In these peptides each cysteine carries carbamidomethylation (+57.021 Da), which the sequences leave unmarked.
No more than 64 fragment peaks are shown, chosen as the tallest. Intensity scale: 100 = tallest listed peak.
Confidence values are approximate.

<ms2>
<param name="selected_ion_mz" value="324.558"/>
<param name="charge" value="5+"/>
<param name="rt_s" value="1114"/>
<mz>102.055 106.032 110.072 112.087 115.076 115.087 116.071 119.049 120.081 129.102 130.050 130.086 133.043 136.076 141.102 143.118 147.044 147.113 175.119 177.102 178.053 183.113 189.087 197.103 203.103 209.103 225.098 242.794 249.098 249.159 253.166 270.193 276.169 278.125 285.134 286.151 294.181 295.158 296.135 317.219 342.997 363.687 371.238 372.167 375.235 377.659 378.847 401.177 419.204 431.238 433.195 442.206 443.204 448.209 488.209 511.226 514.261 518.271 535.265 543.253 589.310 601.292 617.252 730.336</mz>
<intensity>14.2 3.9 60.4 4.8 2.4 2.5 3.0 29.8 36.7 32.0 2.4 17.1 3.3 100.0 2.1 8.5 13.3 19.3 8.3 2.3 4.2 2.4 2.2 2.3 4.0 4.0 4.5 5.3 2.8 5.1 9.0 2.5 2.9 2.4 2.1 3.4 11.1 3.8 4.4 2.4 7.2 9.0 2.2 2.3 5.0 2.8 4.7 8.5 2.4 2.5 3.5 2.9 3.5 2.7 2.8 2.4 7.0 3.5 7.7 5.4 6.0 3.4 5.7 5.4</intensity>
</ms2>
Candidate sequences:
1) YIREDSEHASHFK | confident, 99%
Modifications: none
Chemical formula: C71H103N21O23
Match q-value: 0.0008
Observed mass: 1617.754 Da
Assignments:
m/z 136.076: Imm-Y
m/z 110.072: Imm-H
m/z 120.081: Imm-F
m/z 129.102: y1-H2O
m/z 147.113: y1
m/z 130.086: y1-NH3
m/z 102.055: Imm-E
m/z 294.181: y2
m/z 363.687: y6++
m/z 401.177: RED internal
m/z 514.261: IRED internal
m/z 589.310: y5
m/z 242.794: y6+++
m/z 249.159: a2
m/z 112.087: Imm-R-NH3
m/z 225.098: SH internal
m/z 296.135: HAS internal
m/z 209.103: HA internal
m/z 295.158: y5++
m/z 518.271: y4
m/z 433.195: HASH internal
m/z 443.204: ASHF internal
m/z 286.151: y5-H2O++
m/z 276.169: y2-H2O
m/z 488.209: REDS internal
m/z 448.209: y11+++
m/z 270.193: IR internal
m/z 431.238: y3
m/z 419.204: y7-H2O++
m/z 278.125: HAS-H2O internal
m/z 372.167: SHF internal
m/z 197.103: SH-CO internal
m/z 285.134: HF internal

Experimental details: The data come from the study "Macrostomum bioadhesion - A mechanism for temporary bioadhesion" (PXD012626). The biological source of the sample is Macrostomum lignano. The digest was prepared with trypsin. The mass spectrometer used was Q Exactive, with HCD as the fragmentation method.